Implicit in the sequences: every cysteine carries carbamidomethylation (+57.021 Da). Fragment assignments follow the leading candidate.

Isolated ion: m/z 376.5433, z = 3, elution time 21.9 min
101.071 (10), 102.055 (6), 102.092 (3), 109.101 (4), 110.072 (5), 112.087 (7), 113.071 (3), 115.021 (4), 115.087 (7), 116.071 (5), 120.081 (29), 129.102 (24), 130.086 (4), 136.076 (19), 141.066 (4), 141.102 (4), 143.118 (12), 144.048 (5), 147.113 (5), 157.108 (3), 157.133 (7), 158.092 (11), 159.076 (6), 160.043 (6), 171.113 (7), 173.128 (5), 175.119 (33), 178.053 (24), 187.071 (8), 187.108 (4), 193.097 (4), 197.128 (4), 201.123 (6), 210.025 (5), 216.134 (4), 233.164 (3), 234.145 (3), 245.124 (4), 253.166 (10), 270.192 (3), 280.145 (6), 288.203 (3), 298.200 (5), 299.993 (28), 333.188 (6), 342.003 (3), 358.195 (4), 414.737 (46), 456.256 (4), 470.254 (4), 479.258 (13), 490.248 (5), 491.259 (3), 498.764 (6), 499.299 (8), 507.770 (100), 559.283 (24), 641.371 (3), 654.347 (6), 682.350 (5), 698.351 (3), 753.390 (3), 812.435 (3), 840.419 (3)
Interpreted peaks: 175.12 -> y(1) | 333.19 -> y(3) | 559.28 -> y(5) | 280.15 -> y(5)++ | 358.20 -> y(6)++ | 414.74 -> y(7)++ | 479.26 -> y(8)++ | 507.77 -> y(9)++ | 171.11 -> b(2) | 157.11 -> y(1)-H2O | 158.09 -> y(1)-NH3 | 245.12 -> y(2)-NH3 | 698.35 -> y(6)-NH3 | 470.25 -> y(8)-H2O++ | 498.76 -> y(9)-H2O++ | 143.12 -> a(2) | 141.07 -> internal-AS-H2O | 159.08 -> internal-AS | 187.07 -> internal-GE | 270.19 -> internal-LR | 456.26 -> internal-GELR | 102.06 -> Imm-E | 112.09 -> Imm-R-NH3
Best hit: LGELRPEASR
Confidence in the match: 99%
Mods: none | Calculated mass: 1126.6095 Da | Share of listed intensity explained: 52% | Residues whose order the peaks leave open: P6-E7, A8-S9

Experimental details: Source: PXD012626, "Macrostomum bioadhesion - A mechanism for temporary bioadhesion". The origin of the sample is Macrostomum lignano. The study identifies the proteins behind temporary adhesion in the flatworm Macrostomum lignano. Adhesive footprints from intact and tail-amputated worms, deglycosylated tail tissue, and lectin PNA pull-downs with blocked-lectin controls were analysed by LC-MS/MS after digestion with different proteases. Conditions of this sample: strain: DV1; material: adhesive footprints. Protein cleavage by trypsin. These are HCD spectra acquired on Q Exactive.